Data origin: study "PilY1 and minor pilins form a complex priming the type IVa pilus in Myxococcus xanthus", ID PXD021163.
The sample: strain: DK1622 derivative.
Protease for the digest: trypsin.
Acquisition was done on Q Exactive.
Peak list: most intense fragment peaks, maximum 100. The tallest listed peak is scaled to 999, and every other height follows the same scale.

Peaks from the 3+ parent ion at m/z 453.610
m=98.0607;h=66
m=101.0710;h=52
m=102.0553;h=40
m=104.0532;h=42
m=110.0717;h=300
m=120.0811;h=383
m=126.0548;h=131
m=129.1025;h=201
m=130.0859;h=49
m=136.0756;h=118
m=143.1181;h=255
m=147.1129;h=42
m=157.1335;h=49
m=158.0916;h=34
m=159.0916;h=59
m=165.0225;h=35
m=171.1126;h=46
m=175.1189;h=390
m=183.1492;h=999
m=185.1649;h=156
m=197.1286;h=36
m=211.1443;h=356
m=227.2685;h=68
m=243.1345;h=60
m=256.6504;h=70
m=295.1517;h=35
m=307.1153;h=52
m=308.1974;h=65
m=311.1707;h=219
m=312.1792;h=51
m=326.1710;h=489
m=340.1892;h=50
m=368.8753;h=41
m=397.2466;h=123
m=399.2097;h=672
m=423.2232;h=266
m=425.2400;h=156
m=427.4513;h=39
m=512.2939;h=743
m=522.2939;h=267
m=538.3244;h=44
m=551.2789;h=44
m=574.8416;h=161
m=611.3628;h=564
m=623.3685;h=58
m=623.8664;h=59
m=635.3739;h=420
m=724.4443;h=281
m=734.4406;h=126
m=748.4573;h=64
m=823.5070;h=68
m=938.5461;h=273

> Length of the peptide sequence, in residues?
Length: 12 residues.

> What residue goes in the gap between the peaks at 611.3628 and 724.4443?
Measured gap 113.0815 versus residue mass 113.0841: a match to leucine or isoleucine (L/I).

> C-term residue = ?
Residue: arginine (R).

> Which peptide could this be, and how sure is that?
{"LPPLDVLVISHR": "99%"}

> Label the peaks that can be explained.
183.1492	a2
512.2939	y4
399.2097	y3
611.3628	y5
326.1710	internal PLD
635.3739	b6
175.1189	y1
211.1443	b2
110.0717	immonium H
724.4443	y6
938.5461	y8
522.2939	internal PPLDV
423.2232	internal PPLD
574.8416	y10^2
425.2400	internal PLDV
256.6504	y4^2
823.5070	y7
308.1974	b3
748.4573	b7
623.8664	y11^2+i
623.3685	y11^2
312.1792	y2
538.3244	internal PLDVL
295.1517	y2-NH3
158.0916	y1-NH3

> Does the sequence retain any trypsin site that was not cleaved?
Missed cleavages: none.

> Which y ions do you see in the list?
y1, y2, y3, y4, y5, y6, y7, y8, y10 and y11.

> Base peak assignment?
m/z: 183.1492 | Ion: a2 | Description: the first 2 residues (LP), charge 1+, minus CO

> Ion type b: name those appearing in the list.
b2, b3, b6 and b7.